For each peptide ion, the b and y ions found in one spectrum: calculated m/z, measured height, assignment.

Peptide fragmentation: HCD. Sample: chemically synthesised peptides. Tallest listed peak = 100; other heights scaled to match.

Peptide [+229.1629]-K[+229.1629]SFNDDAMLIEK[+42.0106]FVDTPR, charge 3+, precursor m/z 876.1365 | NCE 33
mz[175.119]=8 (y1) | mz[272.172]=13 (y2) | mz[373.219]=48 (y3) | mz[488.246]=12 (y4) | mz[525.803]=50 (b5^2) |
mz[583.316]=84 (b6^2) | mz[587.315]=19 (y5) | mz[618.835]=75 (b7^2) | mz[684.355]=100 (b8^2) | mz[734.383]=26 (y6) |
mz[740.897]=98 (b9^2) | mz[797.439]=36 (b10^2) | mz[861.960]=17 (b11^2) | mz[904.489]=24 (y7) | mz[935.571]=10 (b4) |
mz[947.013]=20 (b12^2) | mz[1033.531]=44 (y8) | mz[1127.595]=13 (b15^2) | mz[1146.615]=25 (y9) | mz[1226.645]=6 (b17^2) |
mz[1236.662]=24 (b7) | mz[1259.699]=16 (y10) | mz[1461.777]=7 (y12) | mz[1480.787]=6 (b9)

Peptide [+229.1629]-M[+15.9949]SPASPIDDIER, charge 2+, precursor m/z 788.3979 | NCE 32
mz[175.119]=70 (y1) | mz[304.162]=6 (y2) | mz[377.206]=32 (b1) | mz[417.246]=98 (y3) | mz[464.238]=27 (b2) |
mz[532.273]=97 (y4) | mz[632.328]=8 (b4) | mz[647.299]=5 (y5) | mz[719.360]=27 (b5) | mz[760.384]=4 (y6) |
mz[857.436]=31 (y7) | mz[929.496]=5 (b7) | mz[944.468]=14 (y8) | mz[1015.505]=12 (y9) | mz[1044.523]=18 (b8) |
mz[1112.558]=100 (y10) | mz[1159.550]=26 (b9) | mz[1199.590]=53 (y11) | mz[1272.634]=4 (b10) | mz[1401.677]=11 (b11)

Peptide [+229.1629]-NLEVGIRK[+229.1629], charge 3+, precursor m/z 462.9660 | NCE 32
mz[266.692]=1 (y2^2) | mz[323.234]=2 (y3^2) | mz[344.213]=8 (b1) | mz[351.745]=2 (y4^2) | mz[376.276]=16 (y1) |
mz[401.279]=100 (y5^2) | mz[465.800]=3 (y6^2) | mz[506.311]=6 (b7^2) | mz[522.342]=7 (y7^2) | mz[586.340]=68 (b3) |
mz[742.430]=18 (b5) | mz[855.514]=3 (b6)

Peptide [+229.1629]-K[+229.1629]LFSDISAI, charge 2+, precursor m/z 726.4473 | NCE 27
mz[132.102]=3 (y1) | mz[203.139]=4 (y2) | mz[290.171]=3 (y3) | mz[467.810]=4 (b4^2) | mz[525.323]=99 (b5^2) |
mz[581.865]=57 (b6^2) | mz[587.428]=4 (b1) | mz[625.381]=85 (b7^2) | mz[660.900]=100 (b8^2) | mz[700.512]=2 (b2) |
mz[847.581]=2 (b3) | mz[1049.640]=3 (b5) | mz[1162.724]=4 (b6) | mz[1249.756]=2 (b7)

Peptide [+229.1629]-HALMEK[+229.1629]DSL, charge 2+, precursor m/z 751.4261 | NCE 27
mz[367.229]=26 (b1) | mz[438.266]=20 (b2) | mz[551.350]=12 (b3) | mz[584.849]=10 (b6^2) | mz[642.363]=100 (b7^2) |
mz[682.391]=8 (b4) | mz[685.879]=12 (b8^2) | mz[691.419]=10 (y4) | mz[811.433]=7 (b5) | mz[820.461]=9 (y5) |
mz[951.502]=10 (y6) | mz[1064.586]=13 (y7) | mz[1135.623]=21 (y8)